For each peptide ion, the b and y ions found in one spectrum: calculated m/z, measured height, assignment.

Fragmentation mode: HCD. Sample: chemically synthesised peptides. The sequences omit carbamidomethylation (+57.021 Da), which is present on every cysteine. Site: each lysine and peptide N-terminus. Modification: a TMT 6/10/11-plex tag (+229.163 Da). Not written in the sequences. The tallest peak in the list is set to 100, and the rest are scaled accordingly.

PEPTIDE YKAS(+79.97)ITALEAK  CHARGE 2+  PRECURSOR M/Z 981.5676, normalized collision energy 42
productMz 376.276, i 82.0, id y1
productMz 393.234, i 40.0, id b1
productMz 447.313, i 100.0, id y2
productMz 576.355, i 43.0, id y3
productMz 689.440, i 28.0, id y4
productMz 750.491, i 70.0, id b2
productMz 760.477, i 23.0, id y5
productMz 821.529, i 29.0, id b3
productMz 861.524, i 21.0, id y6
productMz 974.608, i 14.0, id y7

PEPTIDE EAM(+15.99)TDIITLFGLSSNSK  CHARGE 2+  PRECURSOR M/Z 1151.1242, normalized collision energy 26
productMz 359.213, i 42.0, id b1
productMz 376.276, i 48.0, id y1
productMz 430.250, i 30.0, id b2
productMz 463.308, i 30.0, id y2
productMz 577.285, i 10.0, id b3
productMz 577.351, i 17.0, id y3
productMz 664.383, i 30.0, id y4
productMz 678.333, i 7.0, id b4
productMz 751.415, i 67.0, id y5
productMz 793.360, i 69.0, id b5
productMz 864.499, i 15.0, id y6
productMz 906.444, i 41.0, id b6
productMz 921.520, i 100.0, id y7
productMz 1019.528, i 54.0, id b7
productMz 1068.589, i 98.0, id y8
productMz 1120.576, i 30.0, id b8
productMz 1181.673, i 40.0, id y9
productMz 1233.660, i 30.0, id b9
productMz 1282.720, i 88.0, id y10
productMz 1380.728, i 25.0, id b10
productMz 1395.804, i 45.0, id y11
productMz 1437.750, i 10.0, id b11
productMz 1508.889, i 44.0, id y12
productMz 1550.834, i 10.0, id b12
productMz 1623.916, i 18.0, id y13
productMz 1637.866, i 4.0, id b13
productMz 1724.963, i 9.0, id y14
productMz 1943.036, i 4.0, id y16

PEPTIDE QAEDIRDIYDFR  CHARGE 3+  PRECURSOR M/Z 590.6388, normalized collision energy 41
productMz 120.081, i 12.0, id immonium F
productMz 175.119, i 18.0, id y1
productMz 322.187, i 100.0, id y2
productMz 358.229, i 12.0, id b1
productMz 429.266, i 7.0, id b2
productMz 471.764, i 1.0, id b6 2+
productMz 529.277, i 8.0, id b7 2+
productMz 549.291, i 13.0, id y8 2+
productMz 558.308, i 9.0, id b3
productMz 600.278, i 2.0, id y4
productMz 667.351, i 3.0, id b9 2+
productMz 673.335, i 46.0, id b4
productMz 713.362, i 5.0, id y5
productMz 724.865, i 12.0, id b10 2+
productMz 786.419, i 2.0, id b5
productMz 828.389, i 7.0, id y6

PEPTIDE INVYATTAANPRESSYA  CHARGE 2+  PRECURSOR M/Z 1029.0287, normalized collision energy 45
productMz 253.118, i 5.0, id y2
productMz 343.254, i 62.0, id b1
productMz 457.297, i 100.0, id b2
productMz 556.366, i 40.0, id b3
productMz 712.326, i 1.0, id y6
productMz 719.429, i 24.0, id b4
productMz 790.466, i 13.0, id b5
productMz 809.379, i 12.0, id y7
productMz 891.514, i 6.0, id b6
productMz 923.422, i 2.0, id y8
productMz 992.561, i 3.0, id b7
productMz 994.459, i 2.0, id y9
productMz 1063.599, i 2.0, id b8
productMz 1065.496, i 2.0, id y10
productMz 1134.636, i 2.0, id b9
productMz 1166.544, i 1.0, id y11
productMz 1267.591, i 3.0, id y12
productMz 1338.628, i 2.0, id y13
productMz 1501.692, i 1.0, id y14

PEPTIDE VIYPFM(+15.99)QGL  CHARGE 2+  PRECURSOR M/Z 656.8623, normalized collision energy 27
productMz 132.102, i 7.0, id y1
productMz 189.123, i 4.0, id y2
productMz 317.182, i 31.0, id y3
productMz 329.239, i 7.0, id b1
productMz 442.323, i 24.0, id b2
productMz 464.217, i 16.0, id y4
productMz 605.386, i 100.0, id b3
productMz 702.439, i 4.0, id b4
productMz 708.339, i 18.0, id y6
productMz 849.507, i 79.0, id b5
productMz 871.402, i 5.0, id y7
productMz 996.543, i 50.0, id b6
productMz 1124.601, i 2.0, id b7
productMz 1181.623, i 2.0, id b8

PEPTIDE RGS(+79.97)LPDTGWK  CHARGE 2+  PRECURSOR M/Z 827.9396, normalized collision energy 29
productMz 376.276, i 49.0, id y1
productMz 386.271, i 27.0, id b1
productMz 443.293, i 8.0, id b2
productMz 562.355, i 8.0, id y2
productMz 619.377, i 13.0, id y3
productMz 720.424, i 100.0, id y4
productMz 723.375, i 10.0, id b4
productMz 835.451, i 4.0, id y5
productMz 932.504, i 73.0, id y6
productMz 935.455, i 23.0, id b6
productMz 1045.588, i 28.0, id y7

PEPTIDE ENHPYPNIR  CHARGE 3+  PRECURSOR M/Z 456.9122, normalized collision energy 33
productMz 175.119, i 7.0, id y1
productMz 250.153, i 5.0, id y4 2+
productMz 288.203, i 1.0, id y2
productMz 305.661, i 20.0, id b3 2+
productMz 331.685, i 2.0, id y5 2+
productMz 354.187, i 5.0, id b4 2+
productMz 359.213, i 8.0, id b1
productMz 380.211, i 20.0, id y6 2+
productMz 402.246, i 2.0, id y3
productMz 435.719, i 6.0, id b5 2+
productMz 473.256, i 42.0, id b2
productMz 499.299, i 100.0, id y4
productMz 541.267, i 3.0, id b7 2+
productMz 610.315, i 44.0, id b3
productMz 662.362, i 14.0, id y5
productMz 759.415, i 22.0, id y6

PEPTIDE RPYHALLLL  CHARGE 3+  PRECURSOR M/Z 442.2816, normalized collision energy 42
productMz 132.102, i 14.0, id y1
productMz 245.186, i 3.0, id y2
productMz 323.697, i 3.0, id b3 2+
productMz 386.271, i 3.0, id b1
productMz 392.227, i 82.0, id b4 2+
productMz 427.745, i 100.0, id b5 2+
productMz 470.287, i 25.0, id y8 2+
productMz 484.287, i 34.0, id b6 2+
productMz 540.829, i 3.0, id b7 2+
productMz 646.387, i 3.0, id b3
productMz 783.446, i 4.0, id b4
productMz 854.483, i 5.0, id b5
productMz 939.566, i 2.0, id y8
productMz 967.568, i 1.0, id b6